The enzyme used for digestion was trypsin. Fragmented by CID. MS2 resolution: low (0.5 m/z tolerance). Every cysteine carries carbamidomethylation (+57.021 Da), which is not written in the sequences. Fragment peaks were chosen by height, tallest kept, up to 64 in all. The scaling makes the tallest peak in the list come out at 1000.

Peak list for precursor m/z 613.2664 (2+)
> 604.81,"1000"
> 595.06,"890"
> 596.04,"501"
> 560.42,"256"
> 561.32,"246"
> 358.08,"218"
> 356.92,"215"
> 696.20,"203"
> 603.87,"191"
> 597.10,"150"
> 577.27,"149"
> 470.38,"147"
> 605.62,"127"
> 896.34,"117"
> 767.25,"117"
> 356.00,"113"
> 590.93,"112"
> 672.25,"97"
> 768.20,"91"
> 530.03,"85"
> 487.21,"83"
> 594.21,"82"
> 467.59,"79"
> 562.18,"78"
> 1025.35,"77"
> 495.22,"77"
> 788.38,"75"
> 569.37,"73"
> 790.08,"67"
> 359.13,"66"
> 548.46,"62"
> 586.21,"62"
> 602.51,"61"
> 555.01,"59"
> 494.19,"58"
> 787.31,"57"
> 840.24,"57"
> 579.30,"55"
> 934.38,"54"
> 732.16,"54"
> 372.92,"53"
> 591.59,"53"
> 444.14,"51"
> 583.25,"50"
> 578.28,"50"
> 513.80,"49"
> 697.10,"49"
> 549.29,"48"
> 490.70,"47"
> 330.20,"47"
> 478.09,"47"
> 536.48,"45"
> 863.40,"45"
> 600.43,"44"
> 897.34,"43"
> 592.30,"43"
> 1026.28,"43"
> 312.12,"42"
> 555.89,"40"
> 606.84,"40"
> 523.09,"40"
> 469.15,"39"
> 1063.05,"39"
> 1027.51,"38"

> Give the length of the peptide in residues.
11 residues long.

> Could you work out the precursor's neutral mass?
The m/z less the proton mass (1.00728), all multiplied by 2, is 1224.518 Da.

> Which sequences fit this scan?
LSEEASDMESK
Assignment confidence: high, 99%

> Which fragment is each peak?
312.12,b3-H2O
330.20,b3
494.19,y4
696.20,y6
697.10,y6 M+1
732.16,b7
767.25,y7
863.40,b8
896.34,y8
897.34,y8 M+1
1025.35,y9
1026.28,y9 M+1

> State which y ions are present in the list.
y4, y6, y7, y8 and y9.

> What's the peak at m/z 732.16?
The ion at m/z 732.16 is b7, corresponding to the first 7 residues (LSEEASD), charge 1+.